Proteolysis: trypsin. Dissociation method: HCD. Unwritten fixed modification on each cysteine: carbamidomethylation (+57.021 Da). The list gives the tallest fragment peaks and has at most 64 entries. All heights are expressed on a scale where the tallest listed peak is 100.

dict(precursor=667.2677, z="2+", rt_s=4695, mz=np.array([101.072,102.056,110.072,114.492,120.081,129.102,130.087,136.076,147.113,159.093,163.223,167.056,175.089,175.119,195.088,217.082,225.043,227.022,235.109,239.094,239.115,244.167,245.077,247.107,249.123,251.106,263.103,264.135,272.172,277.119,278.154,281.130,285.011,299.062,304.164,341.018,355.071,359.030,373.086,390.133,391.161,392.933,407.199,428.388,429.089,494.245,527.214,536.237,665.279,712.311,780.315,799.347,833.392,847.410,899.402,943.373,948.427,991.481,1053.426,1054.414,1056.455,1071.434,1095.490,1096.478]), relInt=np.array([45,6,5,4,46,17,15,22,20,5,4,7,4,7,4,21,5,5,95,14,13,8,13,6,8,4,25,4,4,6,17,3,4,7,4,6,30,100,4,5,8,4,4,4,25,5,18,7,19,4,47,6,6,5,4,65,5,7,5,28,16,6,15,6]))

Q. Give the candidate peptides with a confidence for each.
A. DFQYN(+0.98)EEEMK 0.99

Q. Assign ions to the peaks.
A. a2 235.109 | y7 943.373 | y6 780.315 | imm. F 120.081 | imm. Q 101.072 | y8-NH3 1054.414 | b2 263.103 | imm. Y 136.076 | int. N(+0.98)E-CO 217.082 | y1 147.113 | y5 665.279 | y8-H2O++ 527.214 | y2 278.154 | y1-H2O 129.102 | y1-NH3 130.087 | int. N(+0.98)E 245.077 | b3 391.161 | y4 536.237 | y8 1071.434 | imm. E 102.056 | y8-H2O 1053.426 | int. EEM 390.133 | y3 407.199

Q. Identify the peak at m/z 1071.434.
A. At m/z 1071.434: y8, corresponding to the last 8 residues (QYNEEEMK), charge 1+.

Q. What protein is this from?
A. V-type proton ATPase subunit C 1 (ATP6V1C1, P21283), residues 250 to 259.

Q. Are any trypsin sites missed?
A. Zero.